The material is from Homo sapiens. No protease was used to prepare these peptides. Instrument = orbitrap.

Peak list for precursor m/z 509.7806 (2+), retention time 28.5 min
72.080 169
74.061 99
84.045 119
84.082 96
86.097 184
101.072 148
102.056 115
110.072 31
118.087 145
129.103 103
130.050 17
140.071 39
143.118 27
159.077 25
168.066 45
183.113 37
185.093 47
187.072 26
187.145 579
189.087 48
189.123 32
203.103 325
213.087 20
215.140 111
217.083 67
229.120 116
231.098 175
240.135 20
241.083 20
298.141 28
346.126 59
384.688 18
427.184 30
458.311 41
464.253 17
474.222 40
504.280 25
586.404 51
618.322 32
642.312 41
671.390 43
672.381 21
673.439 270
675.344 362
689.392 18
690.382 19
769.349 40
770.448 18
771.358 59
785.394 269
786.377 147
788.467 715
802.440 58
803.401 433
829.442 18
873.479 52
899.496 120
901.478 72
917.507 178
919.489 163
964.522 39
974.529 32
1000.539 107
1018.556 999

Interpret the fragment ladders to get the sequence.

For the precursor at m/z 509.7806 in charge state 2+, the neutral mass is 1017.547 Da.

y ladder (C-terminus first), start = water + proton (19.018):
y1 118.087: +99.069 = V
y2 189.123: +71.036 = A
y4 458.311: +269.188 = possibly L/I + R
y5 586.404: +128.093 = K
y6 673.439: +87.035 = S
y7 788.467: +115.028 = D
y8 917.507: +129.040 = E
From the final y ion to the whole peptide (MH+): 101.05 = T

b ladder, starting at 1.007 for a proton, read from the N-terminus:
b2 231.098: +230.091 = possibly E + T, or M + V
b3 346.126: +115.028 = D
b? 901.478: +555.352 = unidentified residues
Between the last b ion and the whole peptide (MH+ - H2O): 99.07 = V

These steps get as far as TEDSK(269.188 Da)AV, leaving the gaps open.

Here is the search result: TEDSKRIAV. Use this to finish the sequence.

Gap 269.188 -> RI (269.185)
Calculated mass 1017.545 Da; observed 1017.547 Da.

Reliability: firm, 99%
Peaks accounted for: 72.080 = imm V, 74.061 = a1, 84.045 = imm E-H2O, 84.082 = imm K-NH3, 86.097 = imm L/I, 102.056 = imm E, 118.087 = y1, 189.123 = y2, 203.103 = a2, 213.087 = b2-H2O, 231.098 = b2, 346.126 = b3, 458.311 = y4, 586.404 = y5, 673.439 = y6, 770.448 = y7-H2O, 788.467 = y7, 873.479 = a8, 899.496 = y8-H2O, 901.478 = b8, 917.507 = y8, 1018.556 = parent